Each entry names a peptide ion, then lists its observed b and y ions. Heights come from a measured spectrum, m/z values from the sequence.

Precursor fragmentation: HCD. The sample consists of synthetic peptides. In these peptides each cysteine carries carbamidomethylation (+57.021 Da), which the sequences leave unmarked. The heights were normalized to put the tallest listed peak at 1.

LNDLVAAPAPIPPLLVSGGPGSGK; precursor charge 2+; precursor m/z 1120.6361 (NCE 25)
1. m=1796.032;h=0.01 = b_19
2. m=1785.027;h=0.02 = y_20
3. m=1685.958;h=0.12 = y_19
4. m=1614.921;h=0.12 = y_18
5. m=1594.957;h=0.01 = b_16
6. m=1543.884;h=1.00 = y_17
7. m=1446.832;h=0.03 = y_16
8. m=1375.794;h=0.20 = y_15
9. m=1278.742;h=0.01 = y_14
10. m=1165.658;h=0.31 = y_13
11. m=1075.615;h=0.06 = b_11
12. m=1068.605;h=0.01 = y_12
13. m=962.531;h=0.01 = b_10
14. m=949.559;h=0.01 = y_21++
15. m=893.017;h=0.01 = y_20++
16. m=865.478;h=0.05 = b_9
17. m=858.468;h=0.01 = y_10
18. m=843.483;h=0.02 = y_19++
19. m=807.964;h=0.06 = y_18++
20. m=794.441;h=0.01 = b_8
21. m=772.446;h=0.07 = y_17++
22. m=745.384;h=0.02 = y_9
23. m=697.388;h=0.20 = b_7
24. m=688.401;h=0.02 = y_15++
25. m=646.315;h=0.04 = y_8
26. m=626.351;h=0.07 = b_6
27. m=583.332;h=0.04 = y_13++
28. m=559.283;h=0.02 = y_7
29. m=555.314;h=0.05 = b_5
30. m=502.262;h=0.01 = y_6
31. m=456.245;h=0.05 = b_4
32. m=445.241;h=0.02 = y_5
33. m=343.161;h=0.06 = b_3
34. m=228.134;h=0.01 = b_2
35. m=204.134;h=0.01 = y_2

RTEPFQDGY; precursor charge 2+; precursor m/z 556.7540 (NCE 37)
1. m=931.427;h=0.15 = b_8
2. m=874.405;h=0.33 = b_7
3. m=759.378;h=0.24 = b_6
4. m=726.309;h=0.01 = y_6
5. m=631.320;h=0.55 = b_5
6. m=629.257;h=0.01 = y_5
7. m=484.251;h=0.47 = b_4
8. m=482.188;h=0.01 = y_4
9. m=437.706;h=0.02 = b_7++
10. m=387.199;h=1.00 = b_3
11. m=380.193;h=0.01 = b_6++
12. m=354.130;h=0.04 = y_3
13. m=316.164;h=0.01 = b_5++
14. m=258.156;h=0.11 = b_2
15. m=242.629;h=0.02 = b_4++
16. m=239.103;h=0.39 = y_2
17. m=182.081;h=0.89 = y_1

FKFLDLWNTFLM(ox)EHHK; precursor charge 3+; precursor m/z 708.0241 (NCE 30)
1. m=1358.631;h=0.10 = y_10
2. m=1172.552;h=0.39 = y_9
3. m=1058.509;h=0.25 = y_8
4. m=988.480;h=0.12 = b_15++
5. m=957.461;h=0.38 = y_7
6. m=923.951;h=1.00 = y_14++
7. m=850.417;h=0.33 = y_13++
8. m=810.393;h=0.50 = y_6
9. m=793.875;h=0.27 = y_12++
10. m=764.434;h=0.14 = b_6
11. m=736.361;h=0.16 = y_11++
12. m=697.309;h=0.21 = y_5
13. m=679.819;h=0.19 = y_10++
14. m=651.350;h=0.14 = b_5
15. m=586.779;h=0.13 = y_9++
16. m=550.273;h=0.18 = y_4
17. m=536.323;h=0.10 = b_4
18. m=529.758;h=0.06 = y_8++
19. m=479.234;h=0.12 = y_7++
20. m=423.239;h=0.32 = b_3
21. m=421.231;h=0.17 = y_3
22. m=284.172;h=0.28 = y_2
23. m=276.171;h=0.58 = b_2
24. m=147.113;h=0.17 = y_1

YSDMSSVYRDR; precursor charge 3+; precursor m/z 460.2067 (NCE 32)
1. m=882.443;h=0.02 = y_7
2. m=795.411;h=0.01 = y_6
3. m=608.275;h=1.00 = y_10++
4. m=564.759;h=0.52 = y_9++
5. m=507.245;h=0.60 = y_8++
6. m=441.725;h=0.12 = y_7++
7. m=398.209;h=0.03 = y_6++
8. m=366.130;h=0.02 = b_3
9. m=354.693;h=0.01 = y_5++
10. m=305.159;h=0.01 = y_4++
11. m=290.146;h=0.02 = y_2
12. m=251.103;h=0.05 = b_2
13. m=175.119;h=0.17 = y_1